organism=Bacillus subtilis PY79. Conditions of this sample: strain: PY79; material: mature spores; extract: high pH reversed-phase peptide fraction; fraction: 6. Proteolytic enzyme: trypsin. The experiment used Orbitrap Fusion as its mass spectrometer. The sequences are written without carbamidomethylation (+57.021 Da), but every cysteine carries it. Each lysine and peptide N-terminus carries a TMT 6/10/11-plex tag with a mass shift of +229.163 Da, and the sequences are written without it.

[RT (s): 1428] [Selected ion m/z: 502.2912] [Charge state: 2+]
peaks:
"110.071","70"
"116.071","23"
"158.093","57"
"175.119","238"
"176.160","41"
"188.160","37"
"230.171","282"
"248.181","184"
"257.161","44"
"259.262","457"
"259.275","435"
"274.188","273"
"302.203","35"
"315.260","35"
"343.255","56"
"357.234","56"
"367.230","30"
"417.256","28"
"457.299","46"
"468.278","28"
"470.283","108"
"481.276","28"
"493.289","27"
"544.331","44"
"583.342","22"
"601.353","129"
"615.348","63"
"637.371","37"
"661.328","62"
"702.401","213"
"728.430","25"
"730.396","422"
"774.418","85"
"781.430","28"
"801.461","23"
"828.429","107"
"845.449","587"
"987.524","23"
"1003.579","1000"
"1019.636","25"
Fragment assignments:
y1 +R: 175.119
y2 +V: 274.188
y6: 661.328
b1 +L: 343.255
b2 +N: 457.299
b3 +S: 544.331
b4 +G: 601.353
b5 +E: 730.396
y1-NH3: 158.093
y2-NH3: 257.161
b4-H2O: 583.342
a1: 315.260
a5: 702.401
p-H2O^2+: 493.289
p: 1003.579
whole tag: 230.171
Leading candidate: LNSGEVR
Confidence: high
Precursor mass error: +1.7 ppm | Backbone bonds with an ion: 6 of 6 | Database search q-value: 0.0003 | Source protein: Large ribosomal subunit protein uL2 (rplB, P42919) | Protein positions: 176-182 | Organism: Bacillus subtilis | Neutral mass: 1002.568 Da